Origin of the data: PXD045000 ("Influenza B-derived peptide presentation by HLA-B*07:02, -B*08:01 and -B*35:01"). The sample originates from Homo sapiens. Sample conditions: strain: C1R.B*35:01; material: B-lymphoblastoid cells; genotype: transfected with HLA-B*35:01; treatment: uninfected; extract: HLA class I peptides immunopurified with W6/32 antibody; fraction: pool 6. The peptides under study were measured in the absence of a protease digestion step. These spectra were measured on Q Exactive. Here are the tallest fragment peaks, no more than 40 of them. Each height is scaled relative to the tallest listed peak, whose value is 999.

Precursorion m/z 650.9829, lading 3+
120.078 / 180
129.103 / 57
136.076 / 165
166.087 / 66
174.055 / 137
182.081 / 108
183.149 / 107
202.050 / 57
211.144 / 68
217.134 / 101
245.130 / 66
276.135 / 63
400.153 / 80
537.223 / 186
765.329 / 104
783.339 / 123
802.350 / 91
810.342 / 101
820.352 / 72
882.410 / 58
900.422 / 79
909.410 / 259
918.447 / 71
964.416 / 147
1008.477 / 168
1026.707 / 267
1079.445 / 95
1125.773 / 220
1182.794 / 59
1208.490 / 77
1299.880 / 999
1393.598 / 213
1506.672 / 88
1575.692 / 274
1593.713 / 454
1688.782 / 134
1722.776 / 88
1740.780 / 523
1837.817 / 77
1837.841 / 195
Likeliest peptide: LPFSLGKEDGSGDRGDGPF, 99%
Matched intensity: 43%
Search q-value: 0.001
Organism: Homo sapiens
Fragment annotation:
120.078 / 180 [?]
129.103 / 57 [?]
136.076 / 165 [?]
166.087 / 66 [y1]
174.055 / 137 [?]
182.081 / 108 [?]
183.149 / 107 [a2]
202.050 / 57 [?]
211.144 / 68 [b2]
217.134 / 101 [?]
245.130 / 66 [y2-H2O]
276.135 / 63 [?]
400.153 / 80 [?]
537.223 / 186 [?]
765.329 / 104 [?]
783.339 / 123 [?]
802.350 / 91 [y8-H2O]
810.342 / 101 [?]
820.352 / 72 [y8]
882.410 / 58 [?]
900.422 / 79 [?]
909.410 / 259 [?]
918.447 / 71 [?]
964.416 / 147 [y10]
1008.477 / 168 [?]
1026.707 / 267 [?]
1079.445 / 95 [y11]
1125.773 / 220 [?]
1182.794 / 59 [?]
1208.490 / 77 [y12]
1299.880 / 999 [?]
1393.598 / 213 [y14]
1506.672 / 88 [y15]
1575.692 / 274 [y16-H2O]
1593.713 / 454 [y16]
1688.782 / 134 [b17]
1722.776 / 88 [y17-H2O]
1740.780 / 523 [y17]
1837.817 / 77 [?]
1837.841 / 195 [y18]